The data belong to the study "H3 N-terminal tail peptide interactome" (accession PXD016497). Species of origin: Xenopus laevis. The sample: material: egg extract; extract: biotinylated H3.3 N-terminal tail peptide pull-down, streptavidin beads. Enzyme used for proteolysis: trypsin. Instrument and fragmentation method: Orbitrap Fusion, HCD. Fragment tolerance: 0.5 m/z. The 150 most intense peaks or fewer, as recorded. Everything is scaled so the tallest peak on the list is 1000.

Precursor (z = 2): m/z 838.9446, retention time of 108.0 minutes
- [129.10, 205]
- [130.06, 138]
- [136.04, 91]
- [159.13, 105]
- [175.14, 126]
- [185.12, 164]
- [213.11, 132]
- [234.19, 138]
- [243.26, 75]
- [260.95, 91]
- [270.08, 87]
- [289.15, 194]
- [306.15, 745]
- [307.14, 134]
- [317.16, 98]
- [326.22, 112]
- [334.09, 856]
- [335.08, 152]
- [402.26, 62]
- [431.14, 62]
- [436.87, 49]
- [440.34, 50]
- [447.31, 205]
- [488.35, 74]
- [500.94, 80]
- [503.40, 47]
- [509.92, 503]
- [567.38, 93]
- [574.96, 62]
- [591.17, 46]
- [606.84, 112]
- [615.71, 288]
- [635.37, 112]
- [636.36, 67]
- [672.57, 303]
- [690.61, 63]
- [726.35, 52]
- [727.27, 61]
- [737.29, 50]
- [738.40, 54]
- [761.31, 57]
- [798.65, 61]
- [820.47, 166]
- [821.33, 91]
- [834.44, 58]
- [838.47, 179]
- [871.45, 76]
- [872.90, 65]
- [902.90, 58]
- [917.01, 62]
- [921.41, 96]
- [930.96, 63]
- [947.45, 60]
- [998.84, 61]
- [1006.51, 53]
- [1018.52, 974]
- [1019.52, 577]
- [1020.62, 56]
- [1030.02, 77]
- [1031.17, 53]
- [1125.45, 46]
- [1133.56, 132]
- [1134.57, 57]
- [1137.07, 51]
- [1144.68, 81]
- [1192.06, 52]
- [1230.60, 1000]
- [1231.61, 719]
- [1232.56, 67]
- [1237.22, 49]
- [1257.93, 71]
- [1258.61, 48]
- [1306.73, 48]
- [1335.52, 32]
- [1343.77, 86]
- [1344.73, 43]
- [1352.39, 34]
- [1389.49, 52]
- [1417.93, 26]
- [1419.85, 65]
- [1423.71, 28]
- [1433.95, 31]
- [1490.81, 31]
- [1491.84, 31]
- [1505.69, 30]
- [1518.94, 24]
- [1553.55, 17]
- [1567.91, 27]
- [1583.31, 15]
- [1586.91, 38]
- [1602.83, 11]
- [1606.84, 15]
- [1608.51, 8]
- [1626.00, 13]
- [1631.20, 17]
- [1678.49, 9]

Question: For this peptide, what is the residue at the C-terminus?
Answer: It is arginine (R).

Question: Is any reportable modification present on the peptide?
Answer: None.

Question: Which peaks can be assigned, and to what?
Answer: 1230.60 (y11); 1018.52 (y9); 334.09 (b2); 306.15 (a2); 1231.61 (y11 isotope); 1019.52 (y9 isotope); 509.92 (y9++); 672.57 (y12++); 615.71 (y11++); 447.31 (b3); 820.47 (y7); 1133.56 (y10); 175.14 (y1); 635.37 (y5); 606.84 (y11-H2O++); 921.41 (y8); 567.38 (y10++); 821.33 (y7 isotope); 270.08 (y2-H2O); 1343.77 (y12); 500.94 (y9-H2O++); 488.35 (y4); 1134.57 (y10 isotope); 738.40 (b6-H2O); 1258.61 (b11-H2O); 1344.73 (y12 isotope); 1490.81 (y13); 1491.84 (y13 isotope)

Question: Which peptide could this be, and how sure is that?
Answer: WFLPDPTGQFSLIR 0.99

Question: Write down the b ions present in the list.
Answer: b2 and b3.